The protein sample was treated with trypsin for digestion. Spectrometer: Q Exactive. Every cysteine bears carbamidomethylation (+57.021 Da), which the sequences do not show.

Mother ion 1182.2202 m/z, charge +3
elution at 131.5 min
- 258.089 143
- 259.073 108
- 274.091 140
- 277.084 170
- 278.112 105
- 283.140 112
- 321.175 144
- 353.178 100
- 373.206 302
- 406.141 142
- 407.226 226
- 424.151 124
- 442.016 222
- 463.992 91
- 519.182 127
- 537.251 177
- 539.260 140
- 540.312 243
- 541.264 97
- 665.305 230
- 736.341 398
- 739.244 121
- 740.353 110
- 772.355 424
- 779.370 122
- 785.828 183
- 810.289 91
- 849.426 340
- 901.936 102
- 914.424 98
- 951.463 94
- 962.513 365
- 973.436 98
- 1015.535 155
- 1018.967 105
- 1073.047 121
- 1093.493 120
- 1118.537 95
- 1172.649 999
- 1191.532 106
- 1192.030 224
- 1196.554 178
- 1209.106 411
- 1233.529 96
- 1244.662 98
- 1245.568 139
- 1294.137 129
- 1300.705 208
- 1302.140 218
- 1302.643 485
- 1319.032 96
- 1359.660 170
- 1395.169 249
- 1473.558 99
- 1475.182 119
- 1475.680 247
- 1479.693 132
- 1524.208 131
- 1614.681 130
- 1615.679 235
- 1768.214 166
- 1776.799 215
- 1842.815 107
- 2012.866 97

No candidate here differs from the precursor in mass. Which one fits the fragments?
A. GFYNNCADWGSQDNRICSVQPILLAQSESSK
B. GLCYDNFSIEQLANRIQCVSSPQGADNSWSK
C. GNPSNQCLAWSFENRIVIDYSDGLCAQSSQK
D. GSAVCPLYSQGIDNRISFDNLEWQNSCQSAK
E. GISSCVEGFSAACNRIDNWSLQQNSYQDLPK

Answer A: GFYNNCADWGSQDNRICSVQPILLAQSESSK. Series b and y, matched ions: 15 for A, 0 for B, 1 for C, 0 for D and 0 for E.

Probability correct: 0.90
Labelled peaks:
1172.65 → y11
1302.64 → y23(2+) M+1
1209.11 → y22(2+)
736.34 → y7
962.51 → y9
849.43 → y8
1395.17 → y25(2+)
1475.68 → y26(2+) M+1
665.31 → y6
1302.14 → y23(2+)
1300.71 → y12
537.25 → y5
1359.66 → y24(2+)
1015.54 → y18(2+)
321.18 → y3
1073.05 → y19(2+)
739.24 → b6-NH3
1475.18 → y26(2+)
810.29 → b7-NH3